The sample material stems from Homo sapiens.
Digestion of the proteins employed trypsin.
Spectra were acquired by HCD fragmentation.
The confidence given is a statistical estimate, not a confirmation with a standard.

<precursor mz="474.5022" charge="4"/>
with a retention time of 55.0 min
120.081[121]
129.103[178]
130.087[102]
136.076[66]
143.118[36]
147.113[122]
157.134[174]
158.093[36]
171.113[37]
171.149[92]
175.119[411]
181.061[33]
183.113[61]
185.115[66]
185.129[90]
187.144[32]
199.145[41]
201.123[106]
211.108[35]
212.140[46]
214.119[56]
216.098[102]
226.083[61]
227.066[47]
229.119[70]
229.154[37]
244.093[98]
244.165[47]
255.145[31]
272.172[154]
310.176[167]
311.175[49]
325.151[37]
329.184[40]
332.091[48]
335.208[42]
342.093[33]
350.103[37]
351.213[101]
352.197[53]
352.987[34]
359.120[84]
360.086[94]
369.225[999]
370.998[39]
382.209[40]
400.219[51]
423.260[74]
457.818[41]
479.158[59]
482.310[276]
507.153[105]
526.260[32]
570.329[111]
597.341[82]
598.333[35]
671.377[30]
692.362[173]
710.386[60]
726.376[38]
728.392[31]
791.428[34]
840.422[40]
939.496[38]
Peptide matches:
1. ALSQLGSAVEVNEDIPPR - 99%
Modifications: none
Chemical formula: C81H135N23O29
Calculated monoisotopic mass: 1893.9796 Da
Mass error: +0.0 ppm
Intensity explained: 65%
Backbone bonds with an ion: 12 of 17
Measured neutral mass: 1893.980 Da
Residues whose order the peaks leave open: A1-L2, S3-Q4, L5-G6, S7-A8, V9-E10
Fragment ions: 369.225 (y3) | 175.119 (y1) | 482.310 (y4) | 157.134 (a2) | 272.172 (y2) | 570.329 (b6) | 201.123 (LS internal) | 216.098 (SQ internal) | 351.213 (y3-H2O) | 244.093 (NE internal) | 185.129 (b2) | 359.120 (NED internal) | 597.341 (y5) | 229.119 (VE internal) | 185.115 (y3^2) | 183.113 (LS-H2O internal) | 226.083 (NE-H2O internal) | 710.386 (b8-H2O) | 214.119 (VN internal) | 352.197 (y3-NH3) | 400.219 (b4) | 244.165 (a3) | 840.422 (y7) | 382.209 (b4-H2O) | 329.184 (LSQ internal) | 726.376 (y6) | 939.496 (y8) | 171.113 (LG internal) | 143.118 (LG-CO internal) | 158.093 (y1-NH3) | 211.108 (VE-H2O internal) | 526.260 (y9-NH3^2) | 255.145 (y2-NH3) | 728.392 (b8)